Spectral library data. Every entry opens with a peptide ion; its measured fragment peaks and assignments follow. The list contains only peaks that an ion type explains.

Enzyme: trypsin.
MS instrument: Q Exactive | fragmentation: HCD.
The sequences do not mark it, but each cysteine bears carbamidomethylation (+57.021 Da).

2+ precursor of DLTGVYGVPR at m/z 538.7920
86.0970 : 100 [Imm-L/I]
88.0396 : 5 [a1]
136.0757 : 23 [Imm-Y]
159.0764 : 6 [int TG]
175.1189 : 25 [y1]
201.1232 : 63 [a2]
215.1388 : 8 [int LT]
229.1180 : 20 [b2]
255.1456 : 7 [y2-NH3]
258.1443 : 6 [int TGV]
272.1712 : 13 [y2]
330.1675 : 5 [b3]
369.1768 : 8 [b4-H2O]
387.1898 : 6 [b4]
428.2610 : 20 [y4]
591.3242 : 47 [y5]
690.3965 : 7 [y6]
747.4142 : 25 [y7]
848.4625 : 22 [y8]
Conf.: 0.99